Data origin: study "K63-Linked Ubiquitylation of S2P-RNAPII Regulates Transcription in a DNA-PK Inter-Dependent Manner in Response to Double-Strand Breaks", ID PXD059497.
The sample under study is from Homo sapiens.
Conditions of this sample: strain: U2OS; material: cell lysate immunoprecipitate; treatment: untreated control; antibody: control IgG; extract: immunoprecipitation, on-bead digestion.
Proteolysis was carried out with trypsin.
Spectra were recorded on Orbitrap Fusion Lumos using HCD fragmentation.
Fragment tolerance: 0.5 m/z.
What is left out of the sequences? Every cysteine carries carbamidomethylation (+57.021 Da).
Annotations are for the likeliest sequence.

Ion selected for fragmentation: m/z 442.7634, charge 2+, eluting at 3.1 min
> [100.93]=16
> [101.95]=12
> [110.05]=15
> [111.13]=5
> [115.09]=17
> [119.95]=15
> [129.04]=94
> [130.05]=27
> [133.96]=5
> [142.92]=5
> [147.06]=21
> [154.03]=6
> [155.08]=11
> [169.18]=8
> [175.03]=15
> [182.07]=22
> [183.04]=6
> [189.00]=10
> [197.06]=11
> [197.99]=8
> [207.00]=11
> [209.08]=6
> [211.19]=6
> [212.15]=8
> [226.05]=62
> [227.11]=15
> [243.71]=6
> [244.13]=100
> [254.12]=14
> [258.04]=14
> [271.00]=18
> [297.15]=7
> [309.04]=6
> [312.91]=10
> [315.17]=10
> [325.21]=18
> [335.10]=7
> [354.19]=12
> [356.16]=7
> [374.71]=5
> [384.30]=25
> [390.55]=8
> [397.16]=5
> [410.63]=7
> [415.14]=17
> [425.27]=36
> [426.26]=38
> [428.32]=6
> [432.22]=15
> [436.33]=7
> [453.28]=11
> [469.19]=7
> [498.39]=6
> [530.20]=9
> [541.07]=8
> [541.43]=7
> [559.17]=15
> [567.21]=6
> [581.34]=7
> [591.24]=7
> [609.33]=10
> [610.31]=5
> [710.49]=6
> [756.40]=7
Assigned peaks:
- y1, 119.95
- y2, 207.00
- y3, 335.10
- y4, 432.22
- y7, 756.40
- b2, 226.05
- b3, 354.19
- b4, 453.28
- y2-H2O, 189.00
- y4-NH3, 415.14
- b2-NH3, 209.08
- b4-NH3, 436.33
- a1, 100.93
Top candidate: KPKVPQST 0.99
Mods: none; Precursor mass error: -0.5 ppm; Matched intensity: 21%; Bond coverage: 7 of 7; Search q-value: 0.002; Taxon: Homo sapiens; Measured neutral mass: 883.512 Da